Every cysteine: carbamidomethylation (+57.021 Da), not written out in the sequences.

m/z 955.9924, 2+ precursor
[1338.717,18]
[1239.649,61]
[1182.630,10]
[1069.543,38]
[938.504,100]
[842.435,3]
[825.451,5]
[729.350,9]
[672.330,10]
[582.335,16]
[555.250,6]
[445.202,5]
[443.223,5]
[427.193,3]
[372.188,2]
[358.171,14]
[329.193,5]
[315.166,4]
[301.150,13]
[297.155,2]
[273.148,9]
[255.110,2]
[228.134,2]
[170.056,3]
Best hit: [+43.0058]-SGLGSQVGLMP[+15.9949]GSVGPVGPR, probability 0.90
PTMs: carbamylation on the N-terminus and oxidation on P11
Theoretical neutral mass: 1909.9680 Da
Precursor error: +1.2 ppm
Intensity explained: 95%
Precursor neutral mass: 1909.970 Da
Order not fixed by the main ion series: S1-L3, G12-V14, G15-V17, G18-R20
What each peak is:
[1338.717,18] <y14>
[1239.649,61] <y13>
[1182.630,10] <y12>
[1069.543,38] <y11>
[938.504,100] <y10>
[842.435,3] <b9>
[825.451,5] <y9>
[729.350,9] <b8>
[672.330,10] <b7>
[582.335,16] <y6>
[555.250,6] <b6-H2O>
[445.202,5] <b5>
[443.223,5] <?>
[427.193,3] <b5-H2O>
[372.188,2] <int(GSQV)>
[358.171,14] <b4>
[329.193,5] <y3>
[315.166,4] <int(SQV)>
[301.150,13] <b3>
[297.155,2] <int(SQV-H2O)>
[273.148,9] <?>
[255.110,2] <?>
[228.134,2] <int(QV)>
[170.056,3] <b2-H2O>

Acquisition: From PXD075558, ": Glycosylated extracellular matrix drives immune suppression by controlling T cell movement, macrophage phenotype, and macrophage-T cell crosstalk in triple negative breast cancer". The sample was sourced from Homo sapiens. Cleavage enzyme: trypsin. Measured on Q Exactive.